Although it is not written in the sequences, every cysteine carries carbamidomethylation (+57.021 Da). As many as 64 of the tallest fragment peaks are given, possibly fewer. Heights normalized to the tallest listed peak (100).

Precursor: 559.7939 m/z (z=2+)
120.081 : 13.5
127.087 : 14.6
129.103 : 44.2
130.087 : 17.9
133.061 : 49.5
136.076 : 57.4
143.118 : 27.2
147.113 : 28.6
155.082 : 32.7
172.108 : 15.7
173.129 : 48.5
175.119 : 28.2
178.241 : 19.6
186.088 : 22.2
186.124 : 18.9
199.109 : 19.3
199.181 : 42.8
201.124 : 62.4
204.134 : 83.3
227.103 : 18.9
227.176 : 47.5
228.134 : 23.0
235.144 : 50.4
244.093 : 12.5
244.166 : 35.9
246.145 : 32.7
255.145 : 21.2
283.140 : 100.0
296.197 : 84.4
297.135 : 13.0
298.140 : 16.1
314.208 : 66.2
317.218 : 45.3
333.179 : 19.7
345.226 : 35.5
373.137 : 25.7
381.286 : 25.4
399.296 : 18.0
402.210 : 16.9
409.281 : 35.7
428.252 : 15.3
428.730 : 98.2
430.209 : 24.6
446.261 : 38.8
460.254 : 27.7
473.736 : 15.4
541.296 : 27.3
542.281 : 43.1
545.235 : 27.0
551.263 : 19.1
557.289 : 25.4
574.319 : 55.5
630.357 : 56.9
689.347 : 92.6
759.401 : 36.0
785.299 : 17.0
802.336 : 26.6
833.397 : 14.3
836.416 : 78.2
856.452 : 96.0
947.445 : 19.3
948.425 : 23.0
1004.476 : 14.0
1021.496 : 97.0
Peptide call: VYPEGIN[Deamidated]GLR (almost certain)
Modifications: deamidation on N7 | Monoisotopic mass: 1117.5768 Da | Intensity explained: 20% | Cleavages seen: 6 of 9 | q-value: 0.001 | Protein match: UDP-N-acetylglucosamine 1-carboxyvinyltransferase (murA, Q2RFY2) | Location: 64-73 | Organism: Moorella thermoacetica | Observed mass: 1117.573 Da | Residues whose order the peaks leave open: V1-Y2, G5-I6, G8-L9
Peak labels:
120.081 : 13.5 ?
127.087 : 14.6 ?
129.103 : 44.2 ?
130.087 : 17.9 ?
133.061 : 49.5 ?
136.076 : 57.4 immonium Y
143.118 : 27.2 ?
147.113 : 28.6 ?
155.082 : 32.7 ?
172.108 : 15.7 ?
173.129 : 48.5 ?
175.119 : 28.2 y(1)+
178.241 : 19.6 ?
186.088 : 22.2 ?
186.124 : 18.9 ?
199.109 : 19.3 ?
199.181 : 42.8 ?
201.124 : 62.4 ?
204.134 : 83.3 ?
227.103 : 18.9 ?
227.176 : 47.5 ?
228.134 : 23.0 ?
235.144 : 50.4 a(2)+
244.093 : 12.5 ?
244.166 : 35.9 ?
246.145 : 32.7 ?
255.145 : 21.2 ?
283.140 : 100.0 ?
296.197 : 84.4 ?
297.135 : 13.0 ?
298.140 : 16.1 ?
314.208 : 66.2 ?
317.218 : 45.3 ?
333.179 : 19.7 ?
345.226 : 35.5 y(3)+
373.137 : 25.7 ?
381.286 : 25.4 ?
399.296 : 18.0 ?
402.210 : 16.9 ?
409.281 : 35.7 ?
428.252 : 15.3 ?
428.730 : 98.2 y(8)++
430.209 : 24.6 ?
446.261 : 38.8 ?
460.254 : 27.7 y(4)+
473.736 : 15.4 ?
541.296 : 27.3 ?
542.281 : 43.1 ?
545.235 : 27.0 ?
551.263 : 19.1 ?
557.289 : 25.4 ?
574.319 : 55.5 ?
630.357 : 56.9 y(6)+
689.347 : 92.6 ?
759.401 : 36.0 y(7)+
785.299 : 17.0 ?
802.336 : 26.6 ?
833.397 : 14.3 ?
836.416 : 78.2 ?
856.452 : 96.0 y(8)+
947.445 : 19.3 ?
948.425 : 23.0 ?
1004.476 : 14.0 ?
1021.496 : 97.0 ?

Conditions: This sample is of Moorella thermoacetica ATCC 39073 origin. Sample details: strain: ATCC 39073. Enzyme: trypsin. These are HCD spectra acquired on Orbitrap Fusion Lumos.